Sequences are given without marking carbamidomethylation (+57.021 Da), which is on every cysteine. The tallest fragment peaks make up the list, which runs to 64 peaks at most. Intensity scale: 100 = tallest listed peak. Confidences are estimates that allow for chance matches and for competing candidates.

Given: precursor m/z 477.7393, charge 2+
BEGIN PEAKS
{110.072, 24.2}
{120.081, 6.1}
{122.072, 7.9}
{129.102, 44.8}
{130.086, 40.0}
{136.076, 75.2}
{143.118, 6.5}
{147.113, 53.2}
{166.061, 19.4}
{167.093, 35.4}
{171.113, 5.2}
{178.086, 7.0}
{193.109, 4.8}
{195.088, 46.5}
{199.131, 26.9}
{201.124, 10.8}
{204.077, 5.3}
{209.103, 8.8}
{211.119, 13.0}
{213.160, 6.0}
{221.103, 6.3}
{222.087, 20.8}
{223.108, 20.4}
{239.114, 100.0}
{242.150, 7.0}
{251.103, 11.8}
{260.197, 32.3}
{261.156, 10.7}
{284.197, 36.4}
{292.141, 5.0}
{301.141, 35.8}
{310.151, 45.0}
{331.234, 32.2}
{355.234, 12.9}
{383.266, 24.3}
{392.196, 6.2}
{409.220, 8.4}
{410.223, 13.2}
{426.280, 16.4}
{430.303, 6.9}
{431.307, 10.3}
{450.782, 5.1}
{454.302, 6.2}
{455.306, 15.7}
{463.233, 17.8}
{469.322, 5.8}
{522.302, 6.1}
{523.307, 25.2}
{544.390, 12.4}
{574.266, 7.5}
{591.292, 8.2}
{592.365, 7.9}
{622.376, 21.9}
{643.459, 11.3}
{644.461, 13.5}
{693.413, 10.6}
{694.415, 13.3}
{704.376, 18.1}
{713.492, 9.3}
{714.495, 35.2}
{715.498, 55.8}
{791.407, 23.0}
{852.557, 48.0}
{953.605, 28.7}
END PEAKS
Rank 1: YSLQAMNK
Probability correct: 0.99
Mods: none
Molecular formula: C41H67N11O13S
Calculated monoisotopic mass: 953.4641 Da
Matched intensity: 26%
Backbone bonds with an ion: 7 of 7
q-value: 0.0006
From protein: Myb-binding protein 1A (Mybbp1a, Q7TPV4)
Species: Mus musculus
Precursor neutral mass: 953.464 Da
Labelled peaks:
BEGIN PEAKS
{110.072, 24.2} <?>
{120.081, 6.1} <?>
{122.072, 7.9} <?>
{129.102, 44.8} <y(1)-H2O>
{130.086, 40.0} <y(1)-NH3>
{136.076, 75.2} <Imm-Y>
{143.118, 6.5} <?>
{147.113, 53.2} <y(1)>
{166.061, 19.4} <?>
{167.093, 35.4} <?>
{171.113, 5.2} <?>
{178.086, 7.0} <?>
{193.109, 4.8} <?>
{195.088, 46.5} <?>
{199.131, 26.9} <?>
{201.124, 10.8} <?>
{204.077, 5.3} <?>
{209.103, 8.8} <?>
{211.119, 13.0} <?>
{213.160, 6.0} <?>
{221.103, 6.3} <?>
{222.087, 20.8} <?>
{223.108, 20.4} <a(2)>
{239.114, 100.0} <?>
{242.150, 7.0} <?>
{251.103, 11.8} <b(2)>
{260.197, 32.3} <?>
{261.156, 10.7} <y(2)>
{284.197, 36.4} <?>
{292.141, 5.0} <?>
{301.141, 35.8} <?>
{310.151, 45.0} <?>
{331.234, 32.2} <?>
{355.234, 12.9} <?>
{383.266, 24.3} <?>
{392.196, 6.2} <y(3)>
{409.220, 8.4} <?>
{410.223, 13.2} <?>
{426.280, 16.4} <?>
{430.303, 6.9} <?>
{431.307, 10.3} <?>
{450.782, 5.1} <?>
{454.302, 6.2} <?>
{455.306, 15.7} <?>
{463.233, 17.8} <y(4)>
{469.322, 5.8} <?>
{522.302, 6.1} <?>
{523.307, 25.2} <?>
{544.390, 12.4} <?>
{574.266, 7.5} <y(5)-NH3>
{591.292, 8.2} <y(5)>
{592.365, 7.9} <?>
{622.376, 21.9} <?>
{643.459, 11.3} <?>
{644.461, 13.5} <?>
{693.413, 10.6} <?>
{694.415, 13.3} <?>
{704.376, 18.1} <y(6)>
{713.492, 9.3} <?>
{714.495, 35.2} <?>
{715.498, 55.8} <?>
{791.407, 23.0} <y(7)>
{852.557, 48.0} <?>
{953.605, 28.7} <?>
END PEAKS

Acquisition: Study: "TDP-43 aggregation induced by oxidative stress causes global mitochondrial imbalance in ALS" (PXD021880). Material from Mus musculus was analysed. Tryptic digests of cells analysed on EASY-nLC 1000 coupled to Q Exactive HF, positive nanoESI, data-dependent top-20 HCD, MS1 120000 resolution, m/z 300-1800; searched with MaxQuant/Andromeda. Digestion: trypsin. Acquisition instrument: Q Exactive HF. The peak lists were processed by MaxQuant, which moves fragments of known charge to their 1+ m/z.